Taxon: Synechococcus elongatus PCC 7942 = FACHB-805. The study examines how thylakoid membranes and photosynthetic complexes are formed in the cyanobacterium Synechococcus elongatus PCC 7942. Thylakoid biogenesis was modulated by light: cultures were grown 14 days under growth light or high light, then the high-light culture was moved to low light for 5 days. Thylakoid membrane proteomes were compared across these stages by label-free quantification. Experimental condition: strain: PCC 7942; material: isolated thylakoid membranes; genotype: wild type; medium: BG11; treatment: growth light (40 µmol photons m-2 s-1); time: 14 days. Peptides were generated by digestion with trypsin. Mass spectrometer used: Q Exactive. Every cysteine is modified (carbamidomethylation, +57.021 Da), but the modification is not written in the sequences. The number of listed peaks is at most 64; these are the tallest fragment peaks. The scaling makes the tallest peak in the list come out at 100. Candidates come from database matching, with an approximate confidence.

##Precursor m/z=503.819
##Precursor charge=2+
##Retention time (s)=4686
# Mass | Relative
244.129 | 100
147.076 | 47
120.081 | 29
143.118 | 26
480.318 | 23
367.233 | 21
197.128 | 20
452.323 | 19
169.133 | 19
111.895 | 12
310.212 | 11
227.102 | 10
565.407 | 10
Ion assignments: a2+ (143.118), y1+ (147.076), internal PV-CO (169.133), internal PV (197.128), y2-NH3+ (227.102), y2+ (244.129), internal IPV (310.212), b4+ (367.233), a5+ (452.323), b5+ (480.318)
Rank 1: GIPVLGLLPQ
ID confidence: highly likely
Runners-up: n/a
PTMs: none; Molecular formula: C48H83N11O12; Theoretical neutral mass: 1005.6223 Da; Matched intensity: 85%; Cleavages seen: 4 of 9; Protein: DRTGG domain-containing protein (Synpcc7942_0863, Q31PX6); Precursor neutral mass: 1005.623 Da; Residues the ladder does not order: G1-V4, G6-L8